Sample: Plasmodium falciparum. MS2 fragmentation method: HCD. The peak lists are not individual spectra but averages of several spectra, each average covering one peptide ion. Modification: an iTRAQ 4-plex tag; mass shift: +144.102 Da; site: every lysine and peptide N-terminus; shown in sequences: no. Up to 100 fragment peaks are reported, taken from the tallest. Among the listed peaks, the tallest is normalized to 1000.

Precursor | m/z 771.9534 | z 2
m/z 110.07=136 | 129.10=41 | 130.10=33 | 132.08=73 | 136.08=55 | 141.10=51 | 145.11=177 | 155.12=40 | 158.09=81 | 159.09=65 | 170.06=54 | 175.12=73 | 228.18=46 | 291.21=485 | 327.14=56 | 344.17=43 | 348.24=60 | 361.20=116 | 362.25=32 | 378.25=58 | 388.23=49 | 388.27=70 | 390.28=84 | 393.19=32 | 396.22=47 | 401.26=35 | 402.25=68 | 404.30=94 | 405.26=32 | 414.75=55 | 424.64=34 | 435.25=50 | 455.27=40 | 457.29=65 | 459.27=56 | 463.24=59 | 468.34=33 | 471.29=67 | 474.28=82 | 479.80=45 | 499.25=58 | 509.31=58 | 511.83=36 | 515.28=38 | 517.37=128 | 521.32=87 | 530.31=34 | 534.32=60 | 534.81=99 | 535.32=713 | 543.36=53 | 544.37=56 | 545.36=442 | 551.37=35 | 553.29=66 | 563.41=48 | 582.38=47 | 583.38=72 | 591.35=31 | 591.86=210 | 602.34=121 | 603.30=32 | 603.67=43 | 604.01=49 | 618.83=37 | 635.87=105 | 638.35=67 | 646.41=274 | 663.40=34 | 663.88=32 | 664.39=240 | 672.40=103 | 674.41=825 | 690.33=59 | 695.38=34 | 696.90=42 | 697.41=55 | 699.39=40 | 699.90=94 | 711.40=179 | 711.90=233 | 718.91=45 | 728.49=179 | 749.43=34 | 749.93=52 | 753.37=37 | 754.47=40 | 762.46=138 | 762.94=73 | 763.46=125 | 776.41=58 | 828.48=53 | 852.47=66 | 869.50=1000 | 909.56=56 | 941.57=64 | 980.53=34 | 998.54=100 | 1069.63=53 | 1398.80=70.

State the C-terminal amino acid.
The residue is arginine (R).

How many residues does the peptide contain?
The peptide has 11 residues.

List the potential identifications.
1. AGKEPGLQIWR [99%]

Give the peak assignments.
y1+ +R	175.12
y2+ +W	361.20
y3+ +I	474.28
y4+ +Q	602.34
y7+ +PGL	869.50
y7++	435.25
y8+ +E	998.54
y9++ +K	635.87
y10++ +G	664.39
b3+ +AGK	545.36
b4+ +E	674.41
b6+ +PG	828.48
b6++	414.75
b7+ +L	941.57
b7++	471.29
b8+ +Q	1069.63
b8++	535.32
b9++ +I	591.86
y1-NH3+	158.09
y2-NH3+	344.17
y7-NH3+	852.47
y8-H2O+	980.53
a3+	517.37
a4+	646.41
prec-H2O++	762.94
int PGLQ	396.22
int KE	402.25
int GKE	459.27
int PGLQI	509.31
int PGLQIW	695.38
imm. W	159.09
whole tag	145.11
prec-H2O++ isotope	763.46

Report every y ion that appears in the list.
y1, y2, y3, y4, y7, y8, y9 and y10.

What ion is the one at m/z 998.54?
The peak at m/z 998.54 belongs to y8+, i.e. the last 8 residues (EPGLQIWR), charge 1+.

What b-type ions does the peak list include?
b3, b4, b6, b7, b8 and b9.